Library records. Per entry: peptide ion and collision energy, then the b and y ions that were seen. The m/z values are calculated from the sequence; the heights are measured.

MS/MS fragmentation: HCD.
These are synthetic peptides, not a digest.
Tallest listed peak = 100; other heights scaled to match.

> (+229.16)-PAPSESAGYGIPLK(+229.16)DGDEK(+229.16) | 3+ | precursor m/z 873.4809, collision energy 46
327.223: 13 <b(1)>
376.276: 46 <y(1)>
398.260: 100 <b(2)>
505.318: 61 <y(2)>
582.345: 18 <b(4)>
677.367: 54 <y(4)>
680.398: 8 <y(8)²⁺>
711.387: 24 <b(5)>
792.394: 16 <y(5)>
798.419: 15 <b(6)>
869.457: 12 <b(7)>
926.478: 33 <b(8)>
1062.565: 6 <y(16)²⁺>
1089.541: 15 <b(9)>
1146.563: 23 <b(10)>
1149.652: 7 <y(6)>
1359.788: 10 <y(8)>

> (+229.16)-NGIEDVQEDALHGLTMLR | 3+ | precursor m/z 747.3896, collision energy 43
175.119: 19 <y(1)>
288.203: 3 <y(2)>
344.213: 8 <b(1)>
401.235: 21 <b(2)>
414.231: 16 <y(7)²⁺>
419.243: 4 <y(3)>
514.319: 28 <b(3)>
520.291: 8 <y(4)>
633.375: 7 <y(5)>
643.361: 19 <b(4)>
690.397: 49 <y(6)>
758.388: 100 <b(5)>
827.456: 25 <y(7)>
857.457: 19 <b(6)>
940.540: 7 <y(8)>
985.515: 6 <b(7)>
1011.577: 8 <y(9)>
1114.558: 2 <b(8)>
1126.604: 4 <y(10)>
1229.585: 11 <b(9)>
1255.646: 3 <y(11)>
1300.622: 5 <b(10)>
1383.705: 2 <y(12)>

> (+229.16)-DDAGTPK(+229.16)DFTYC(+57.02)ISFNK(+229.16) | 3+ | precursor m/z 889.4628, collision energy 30
345.197: 29 <b(1)>
376.276: 43 <y(1)>
460.224: 46 <b(2)>
490.319: 16 <y(2)>
531.261: 11 <b(3)>
572.324: 12 <b(7)²⁺>
629.838: 100 <b(8)²⁺>
637.387: 14 <y(3)>
689.330: 22 <b(5)>
703.372: 22 <b(9)²⁺>
724.419: 36 <y(4)>
753.896: 25 <b(10)²⁺>
835.427: 16 <b(11)²⁺>
837.503: 17 <y(5)>
915.443: 35 <b(12)²⁺>
971.985: 21 <b(13)²⁺>
989.529: 34 <y(12)²⁺>
997.534: 18 <y(6)>
1015.501: 15 <b(14)²⁺>
1068.564: 7 <y(14)²⁺>
1104.082: 20 <y(15)²⁺>
1160.597: 12 <y(7)>
1161.596: 12 <y(16)²⁺>
1408.713: 18 <y(9)>

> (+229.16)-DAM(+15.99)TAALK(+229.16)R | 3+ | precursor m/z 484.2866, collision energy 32
175.119: 60 <y(1)>
345.197: 20 <b(1)>
394.271: 100 <y(5)²⁺>
444.795: 20 <y(6)²⁺>
553.831: 20 <y(8)²⁺>
638.870: 40 <b(8)²⁺>